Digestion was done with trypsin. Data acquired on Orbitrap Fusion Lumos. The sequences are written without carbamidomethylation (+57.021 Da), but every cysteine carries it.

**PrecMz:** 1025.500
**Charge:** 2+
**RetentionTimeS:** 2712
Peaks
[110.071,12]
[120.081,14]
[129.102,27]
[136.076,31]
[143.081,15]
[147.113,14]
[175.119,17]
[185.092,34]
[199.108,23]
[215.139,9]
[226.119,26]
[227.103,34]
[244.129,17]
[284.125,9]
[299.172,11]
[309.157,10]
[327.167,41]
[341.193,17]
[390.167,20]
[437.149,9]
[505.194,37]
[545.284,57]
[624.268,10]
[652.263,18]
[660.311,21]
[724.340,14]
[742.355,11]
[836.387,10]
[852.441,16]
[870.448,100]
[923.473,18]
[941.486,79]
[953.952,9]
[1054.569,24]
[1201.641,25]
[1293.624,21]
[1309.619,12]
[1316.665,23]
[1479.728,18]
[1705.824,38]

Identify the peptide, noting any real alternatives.
AATTPEYDFIAPIDGFGHK
Est. probability: 99%

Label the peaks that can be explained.
y8 at 870.448 | y9 at 941.486 | y5 at 545.284 | b4-H2O at 327.167 | y15 at 1705.824 | internal PEYD at 505.194 | internal PE at 227.103 | immonium Y at 136.076 | y1-H2O at 129.102 | b3-H2O at 226.119 | y11 at 1201.641 | y10 at 1054.569 | internal TP at 199.108 | y12 at 1316.665 | y6 at 660.311 | internal PEY at 390.167 | internal PEYDF at 652.263 | y13 at 1479.728 | y9-H2O at 923.473 | y3 at 341.193 | b3 at 244.129 | y8-H2O at 852.441 | b2 at 143.081 | immonium F at 120.081 | y1 at 147.113 | immonium H at 110.071

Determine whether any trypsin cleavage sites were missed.
None.

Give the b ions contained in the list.
b2 and b3.

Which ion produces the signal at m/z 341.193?
The ion at m/z 341.193 is y3, corresponding to the last 3 residues (GHK), charge 1+.

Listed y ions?
y1, y3, y5, y6, y8, y9, y10, y11, y12, y13 and y15.